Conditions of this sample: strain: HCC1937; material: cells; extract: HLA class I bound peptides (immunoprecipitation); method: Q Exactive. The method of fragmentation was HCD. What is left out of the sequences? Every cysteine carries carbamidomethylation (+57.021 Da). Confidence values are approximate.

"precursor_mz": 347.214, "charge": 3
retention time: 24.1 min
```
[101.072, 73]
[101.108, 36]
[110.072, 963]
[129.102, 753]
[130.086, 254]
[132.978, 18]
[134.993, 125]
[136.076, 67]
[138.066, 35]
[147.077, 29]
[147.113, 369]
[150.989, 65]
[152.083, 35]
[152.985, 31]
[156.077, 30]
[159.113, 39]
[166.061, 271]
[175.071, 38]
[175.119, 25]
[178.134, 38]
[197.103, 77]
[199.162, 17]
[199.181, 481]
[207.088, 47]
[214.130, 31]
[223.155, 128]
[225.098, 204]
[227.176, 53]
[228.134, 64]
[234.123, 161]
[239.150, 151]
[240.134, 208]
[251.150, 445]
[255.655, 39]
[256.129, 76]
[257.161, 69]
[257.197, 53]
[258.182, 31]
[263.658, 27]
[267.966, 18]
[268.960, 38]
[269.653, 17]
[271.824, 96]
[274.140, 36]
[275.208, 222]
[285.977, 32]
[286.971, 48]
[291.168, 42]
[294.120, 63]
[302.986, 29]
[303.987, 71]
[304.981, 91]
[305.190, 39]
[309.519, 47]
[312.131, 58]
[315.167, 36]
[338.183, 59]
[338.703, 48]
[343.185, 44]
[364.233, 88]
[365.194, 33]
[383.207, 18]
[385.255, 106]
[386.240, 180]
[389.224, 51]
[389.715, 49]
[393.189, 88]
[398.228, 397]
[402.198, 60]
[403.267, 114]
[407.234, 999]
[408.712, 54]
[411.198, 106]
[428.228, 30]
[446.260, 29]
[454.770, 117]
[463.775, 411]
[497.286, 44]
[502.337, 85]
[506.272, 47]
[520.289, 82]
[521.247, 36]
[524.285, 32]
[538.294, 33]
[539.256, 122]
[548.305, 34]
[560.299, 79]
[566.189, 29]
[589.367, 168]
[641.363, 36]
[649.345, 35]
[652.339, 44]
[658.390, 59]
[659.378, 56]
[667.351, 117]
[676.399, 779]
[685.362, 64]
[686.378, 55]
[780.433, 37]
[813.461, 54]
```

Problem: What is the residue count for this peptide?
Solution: Residues: 9.

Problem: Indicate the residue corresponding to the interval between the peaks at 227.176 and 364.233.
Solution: The spacing comes out at 137.057. That corresponds to histidine (H), residue mass 137.059.

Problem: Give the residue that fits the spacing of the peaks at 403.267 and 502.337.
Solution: The gap amounts to 99.070; the matching residue is valine (V) at residue mass 99.068.

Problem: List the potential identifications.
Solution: IIHSSVQKK, probability 0.99

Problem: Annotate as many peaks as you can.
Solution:
imm Q	101.072
imm K	101.108
imm H	110.072
y1-H2O	129.102
y1-NH3	130.086
int(SS-CO)	147.077
y1	147.113
int(SS)	175.071
int(HS-CO)	197.103
a2	199.181
int(HS-H2O)	207.088
int(IH-CO)	223.155
int(HS)	225.098
b2	227.176
int(VQ)	228.134
int(IH)	251.150
int(SSV-H2O)	256.129
int(QK)	257.161
y2-H2O	257.197
y2-NH3	258.182
b5^2+	269.653
y7^3+	271.824
int(SSV)	274.140
y2	275.208
int(HSS-H2O)	294.120
y8^3+	309.519
int(HSS)	312.131
int(SVQ)	315.167
int(IHS)	338.183
y6^2+	338.703
b3	364.233
y3-H2O	385.255
y3-NH3	386.240
y7-H2O^2+	398.228
int(SSVQ)	402.198
y3	403.267
y7^2+	407.234
int(HSSV)	411.198
y8-H2O^2+	454.770
y8^2+	463.775
y4	502.337
b5-H2O	520.289
b5	538.294
y5	589.367
y6-H2O	658.390
y6-NH3	659.378
y6	676.399
y7	813.461